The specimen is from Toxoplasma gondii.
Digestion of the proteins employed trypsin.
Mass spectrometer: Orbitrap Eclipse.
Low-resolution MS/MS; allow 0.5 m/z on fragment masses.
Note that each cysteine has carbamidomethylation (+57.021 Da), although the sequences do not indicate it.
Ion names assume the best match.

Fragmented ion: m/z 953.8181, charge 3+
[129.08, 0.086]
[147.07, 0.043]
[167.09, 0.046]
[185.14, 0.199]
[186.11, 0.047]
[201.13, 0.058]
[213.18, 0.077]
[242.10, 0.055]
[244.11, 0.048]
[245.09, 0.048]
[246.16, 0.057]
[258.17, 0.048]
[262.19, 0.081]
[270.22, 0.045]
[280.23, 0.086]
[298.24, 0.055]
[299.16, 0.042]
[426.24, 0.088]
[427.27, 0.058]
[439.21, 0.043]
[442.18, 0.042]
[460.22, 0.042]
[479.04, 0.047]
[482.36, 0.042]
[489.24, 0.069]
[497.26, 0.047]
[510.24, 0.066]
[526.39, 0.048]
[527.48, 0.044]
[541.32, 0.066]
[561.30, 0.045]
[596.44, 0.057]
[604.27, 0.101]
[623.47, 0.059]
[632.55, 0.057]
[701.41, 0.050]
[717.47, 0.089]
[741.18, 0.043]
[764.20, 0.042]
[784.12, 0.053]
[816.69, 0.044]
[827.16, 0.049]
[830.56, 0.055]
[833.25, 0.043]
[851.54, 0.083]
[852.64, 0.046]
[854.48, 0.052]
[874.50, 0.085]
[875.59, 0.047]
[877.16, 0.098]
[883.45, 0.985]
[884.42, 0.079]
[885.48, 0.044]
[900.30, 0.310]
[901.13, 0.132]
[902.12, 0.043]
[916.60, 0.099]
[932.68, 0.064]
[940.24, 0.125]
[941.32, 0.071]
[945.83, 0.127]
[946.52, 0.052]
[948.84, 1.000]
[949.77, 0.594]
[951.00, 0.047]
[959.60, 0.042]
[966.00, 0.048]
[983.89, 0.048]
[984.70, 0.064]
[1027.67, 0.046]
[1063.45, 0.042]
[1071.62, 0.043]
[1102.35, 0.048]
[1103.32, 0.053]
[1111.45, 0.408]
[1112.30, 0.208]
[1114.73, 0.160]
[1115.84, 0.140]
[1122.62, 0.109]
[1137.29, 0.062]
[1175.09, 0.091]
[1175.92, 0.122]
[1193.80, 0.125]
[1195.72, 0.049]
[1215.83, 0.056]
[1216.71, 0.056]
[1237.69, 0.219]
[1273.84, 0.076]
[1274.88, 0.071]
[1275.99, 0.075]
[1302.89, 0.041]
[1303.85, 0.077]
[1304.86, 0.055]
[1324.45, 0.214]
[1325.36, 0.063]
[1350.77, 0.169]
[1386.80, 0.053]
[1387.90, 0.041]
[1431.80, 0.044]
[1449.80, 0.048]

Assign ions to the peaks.
y4 at 561.30, y7 +PTD at 874.50, y11 at 1216.71, y16 2+ at 851.54, y17 2+ +P at 900.30, y18 2+ +P at 948.84, y20 2+ +SA at 1027.67, y22 2+ +SS at 1114.73, b3 +SAV at 258.17, b11-H2O at 946.52, b14-H2O at 1237.69, a7 at 604.27, y7 isotope at 875.59

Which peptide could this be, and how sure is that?
SAVSSSLSSSAPPPFAIGTGLAPTDEKER (confident, 99%)

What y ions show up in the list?
y4, y7, y11, y16, y17, y18, y20 and y22.